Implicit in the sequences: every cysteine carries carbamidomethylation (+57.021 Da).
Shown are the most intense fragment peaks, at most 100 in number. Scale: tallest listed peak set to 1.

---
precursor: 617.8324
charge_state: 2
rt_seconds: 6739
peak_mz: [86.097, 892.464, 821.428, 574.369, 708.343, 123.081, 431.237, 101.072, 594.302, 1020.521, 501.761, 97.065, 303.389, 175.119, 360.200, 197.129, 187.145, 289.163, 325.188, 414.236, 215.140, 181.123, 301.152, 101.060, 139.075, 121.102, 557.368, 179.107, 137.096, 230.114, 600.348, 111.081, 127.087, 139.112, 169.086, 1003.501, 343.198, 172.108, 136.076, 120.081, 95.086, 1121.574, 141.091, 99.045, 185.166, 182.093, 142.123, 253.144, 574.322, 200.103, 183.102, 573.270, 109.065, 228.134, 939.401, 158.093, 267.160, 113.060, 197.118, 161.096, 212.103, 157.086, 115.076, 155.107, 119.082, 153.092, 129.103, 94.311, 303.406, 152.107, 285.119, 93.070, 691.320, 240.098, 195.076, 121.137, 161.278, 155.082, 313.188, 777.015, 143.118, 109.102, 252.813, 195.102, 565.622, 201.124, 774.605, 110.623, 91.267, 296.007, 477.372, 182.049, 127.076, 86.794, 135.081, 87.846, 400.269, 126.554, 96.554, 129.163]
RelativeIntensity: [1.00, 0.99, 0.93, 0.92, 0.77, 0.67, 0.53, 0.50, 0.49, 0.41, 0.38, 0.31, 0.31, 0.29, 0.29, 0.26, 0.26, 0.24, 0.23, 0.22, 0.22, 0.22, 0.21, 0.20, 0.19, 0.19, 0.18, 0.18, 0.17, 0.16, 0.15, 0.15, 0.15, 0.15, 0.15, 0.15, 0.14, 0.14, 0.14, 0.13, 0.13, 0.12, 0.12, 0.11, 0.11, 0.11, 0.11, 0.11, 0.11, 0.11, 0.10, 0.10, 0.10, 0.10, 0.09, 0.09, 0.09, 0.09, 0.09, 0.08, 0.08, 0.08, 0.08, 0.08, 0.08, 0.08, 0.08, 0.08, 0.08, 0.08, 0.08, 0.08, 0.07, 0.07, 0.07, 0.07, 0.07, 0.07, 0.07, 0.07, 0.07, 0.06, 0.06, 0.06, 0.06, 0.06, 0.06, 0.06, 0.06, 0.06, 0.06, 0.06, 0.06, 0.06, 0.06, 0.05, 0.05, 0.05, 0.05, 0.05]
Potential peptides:
#1 LTQALNYAAGGR: 99%
Modified residues: none
Explained intensity: 50%
Bond coverage: 10 of 11
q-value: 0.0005
Observed mass: 1233.650 Da
Explained peaks: immonium L/I 86.10, immonium Q 101.07, immonium Y 136.08, y1-NH3 158.09, internal QA-CO 172.11, y1 175.12, a2 187.15, b2-H2O 197.13, internal QA 200.10, internal TQ-H2O 212.10, b2 215.14, internal LN 228.13, internal TQ 230.11, y3 289.16, internal TQA 301.15, internal QAL 313.19, b3-H2O 325.19, b3 343.20, y4 360.20, b4 414.24, y5 431.24, y6 594.30, y7-NH3 691.32, y7 708.34, y8 821.43, y9 892.46, y10 1020.52, y11 1121.57

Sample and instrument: The sample derives from Methanococcus maripaludis. The peptides result from digestion with trypsin. Run on Q Exactive, fragmented with HCD.